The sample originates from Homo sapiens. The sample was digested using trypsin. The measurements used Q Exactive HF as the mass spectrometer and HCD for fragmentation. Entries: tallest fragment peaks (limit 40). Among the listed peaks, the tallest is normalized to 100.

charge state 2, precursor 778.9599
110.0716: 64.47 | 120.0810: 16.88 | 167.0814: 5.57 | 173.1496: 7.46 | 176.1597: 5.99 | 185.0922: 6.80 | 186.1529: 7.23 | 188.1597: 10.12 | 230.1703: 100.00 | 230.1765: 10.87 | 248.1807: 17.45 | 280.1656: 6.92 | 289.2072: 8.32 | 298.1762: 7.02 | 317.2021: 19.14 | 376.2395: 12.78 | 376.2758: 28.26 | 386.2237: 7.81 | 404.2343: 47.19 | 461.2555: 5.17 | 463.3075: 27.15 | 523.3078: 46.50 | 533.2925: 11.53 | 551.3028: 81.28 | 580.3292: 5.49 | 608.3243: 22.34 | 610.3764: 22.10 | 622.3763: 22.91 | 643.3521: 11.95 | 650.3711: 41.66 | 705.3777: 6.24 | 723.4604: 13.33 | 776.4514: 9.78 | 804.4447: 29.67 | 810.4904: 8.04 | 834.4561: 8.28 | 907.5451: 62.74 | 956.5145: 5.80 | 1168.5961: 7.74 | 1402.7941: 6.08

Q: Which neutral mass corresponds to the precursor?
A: 1555.905 Da; that is (m/z − 1.00728) times 2.

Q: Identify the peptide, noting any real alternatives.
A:
* [TMT6plex]-SSFVPSLFSK[TMT6plex] - 99%

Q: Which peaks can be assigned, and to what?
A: 230.1703 [tag ion] | 551.3028 [b3] | 907.5451 [y6] | 404.2343 [b2] | 523.3078 [a3] | 650.3711 [b4] | 376.2758 [y1] | 463.3075 [y2] | 622.3763 [a4] | 610.3764 [y3] | 317.2021 [b1] | 120.0810 [Imm-F] | 723.4604 [y4] | 376.2395 [a2] | 533.2925 [b3-H2O] | 289.2072 [a1] | 834.4561 [b6] | 810.4904 [y5] | 386.2237 [b2-H2O] | 298.1762 [internal-PSL] | 280.1656 [internal-PSL-H2O] | 185.0922 [internal-PS] | 167.0814 [internal-PS-H2O]
Probable second peptide in the scan: [TMT6plex]-SSGFPVHLLPDIAEPGSVAGR, charge 3, m/z 779.09; its peaks: 461.2555 [b3] | 608.3243 [b4] | 643.3521 [y7] | 705.3777 [b5] | 804.4447 [b6] | 956.5145 [y10] | 1168.5961 [y12]